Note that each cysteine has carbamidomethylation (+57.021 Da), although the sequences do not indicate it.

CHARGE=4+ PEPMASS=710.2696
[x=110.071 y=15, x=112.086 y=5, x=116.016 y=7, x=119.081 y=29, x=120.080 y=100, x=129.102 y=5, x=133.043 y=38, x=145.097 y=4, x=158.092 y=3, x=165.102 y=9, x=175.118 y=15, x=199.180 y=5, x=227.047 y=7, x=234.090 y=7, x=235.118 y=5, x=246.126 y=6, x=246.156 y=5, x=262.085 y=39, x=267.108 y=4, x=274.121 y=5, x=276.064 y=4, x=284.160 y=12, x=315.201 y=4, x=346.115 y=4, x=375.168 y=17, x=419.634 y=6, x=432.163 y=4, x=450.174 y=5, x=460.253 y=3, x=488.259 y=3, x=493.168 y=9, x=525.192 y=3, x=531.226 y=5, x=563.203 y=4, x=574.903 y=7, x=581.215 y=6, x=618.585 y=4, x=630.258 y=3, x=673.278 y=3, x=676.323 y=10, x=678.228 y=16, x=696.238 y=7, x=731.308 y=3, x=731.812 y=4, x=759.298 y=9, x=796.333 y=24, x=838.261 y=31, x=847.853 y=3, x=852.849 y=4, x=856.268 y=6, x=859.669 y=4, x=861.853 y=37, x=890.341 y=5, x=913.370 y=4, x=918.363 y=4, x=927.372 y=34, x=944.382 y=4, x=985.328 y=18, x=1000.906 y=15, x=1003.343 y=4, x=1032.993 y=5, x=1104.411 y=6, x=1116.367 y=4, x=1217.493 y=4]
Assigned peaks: 110.071 imm(H) | 112.086 imm(R-NH3) | 120.080 imm(F) | 133.043 imm(C(cam)) | 158.092 y1-NH3 | 175.118 y1 | 234.090 a2 | 235.118 internal PH | 246.126 internal CI-CO | 262.085 b2 | 267.108 internal HE | 274.121 internal CI | 276.064 internal CD | 346.115 internal CGQ | 375.168 b3 | 419.634 y6^2 | 432.163 y3-H2O | 450.174 y3 | 493.168 y7^2 | 525.192 internal HEEE | 531.226 b13^3 | 563.203 y4-H2O | 574.903 b14^3 | 581.215 y4 | 618.585 b15^3 | 630.258 internal PHHEE | 678.228 y5 | 731.812 b12^2 | 759.298 internal PHHEEE | 796.333 b13^2 | 838.261 y6 | 852.849 b14-H2O^2 | 859.669 y20^3 | 861.853 b14^2 | 918.363 b15-H2O^2 | 927.372 b15^2 | 985.328 y7 | 1000.906 b16^2 | 1116.367 y8
Interpretation: TCIICGQPHHEEEMMFCD[Dehydrated]MCDR
Estimated probability: 65%
Also possible: TCIICGQPHHEEEMMFCDMCD[Dehydrated]R, 20%

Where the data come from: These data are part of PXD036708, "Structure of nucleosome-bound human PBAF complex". Sample origin: Homo sapiens. Sample details: strain: Expi293F; material: purified recombinant PBAF complex bound to acetylated nucleosome; treatment: DSS cross-linking with ADP-BeF3. The protease used was trypsin. Spectra were recorded on Q Exactive using HCD fragmentation.